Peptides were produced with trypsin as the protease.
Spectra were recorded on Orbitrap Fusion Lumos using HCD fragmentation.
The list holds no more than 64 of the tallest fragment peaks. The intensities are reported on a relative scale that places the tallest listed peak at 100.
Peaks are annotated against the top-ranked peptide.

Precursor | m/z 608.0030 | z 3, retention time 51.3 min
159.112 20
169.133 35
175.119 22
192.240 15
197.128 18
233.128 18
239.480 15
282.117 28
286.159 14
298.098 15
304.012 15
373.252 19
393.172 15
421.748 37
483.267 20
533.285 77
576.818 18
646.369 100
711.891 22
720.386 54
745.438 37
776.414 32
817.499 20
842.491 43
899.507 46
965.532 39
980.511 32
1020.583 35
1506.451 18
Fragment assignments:
* 169.133 = internal PV-CO
* 175.119 = y1
* 197.128 = internal PV
* 373.252 = y3
* 421.748 = y7²⁺
* 533.285 = y4
* 646.369 = y5
* 745.438 = y6
* 776.414 = b6
* 842.491 = y7
* 899.507 = y8
* 980.511 = b8
Likeliest peptide: IYKEEIFGPVLC[+57.0215]VVR
Confidence: confident
Modifications: carbamidomethylation on C12
Calculated monoisotopic mass: 1820.9859 Da
Matched intensity: 57%
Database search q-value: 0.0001